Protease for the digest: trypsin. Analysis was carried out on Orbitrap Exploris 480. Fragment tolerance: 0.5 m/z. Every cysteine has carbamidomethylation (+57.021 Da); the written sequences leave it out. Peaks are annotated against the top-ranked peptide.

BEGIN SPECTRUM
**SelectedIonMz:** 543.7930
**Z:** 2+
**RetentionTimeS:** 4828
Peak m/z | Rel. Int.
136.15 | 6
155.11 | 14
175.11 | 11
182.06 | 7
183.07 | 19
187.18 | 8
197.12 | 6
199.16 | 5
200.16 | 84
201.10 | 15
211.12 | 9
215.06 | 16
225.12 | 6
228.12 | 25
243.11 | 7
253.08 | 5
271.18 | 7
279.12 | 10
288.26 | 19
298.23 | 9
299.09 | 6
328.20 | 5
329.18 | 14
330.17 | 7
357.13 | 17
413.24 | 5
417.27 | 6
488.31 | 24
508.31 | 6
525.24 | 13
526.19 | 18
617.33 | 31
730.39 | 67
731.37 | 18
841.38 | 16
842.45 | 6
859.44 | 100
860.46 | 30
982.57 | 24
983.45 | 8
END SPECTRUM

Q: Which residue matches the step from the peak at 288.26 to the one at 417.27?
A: The gap comes to 129.01. The residue that fits is glutamate (E), residue mass 129.04.

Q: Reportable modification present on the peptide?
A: No reportable modification.

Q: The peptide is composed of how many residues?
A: 9 amino acid residues.

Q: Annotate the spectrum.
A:
175.11 y1+
288.26 y2+
417.27 y3+
488.31 y4+
617.33 y5+
730.39 y6+
859.44 y7+
228.12 b2+
357.13 b3+
271.18 y2-NH3+
841.38 y7-H2O+
211.12 b2-NH3+
200.16 a2+
329.18 a3+
731.37 y6+ iso1
860.46 y7+ iso1

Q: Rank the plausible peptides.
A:
1. NLELEAELR, probability 99%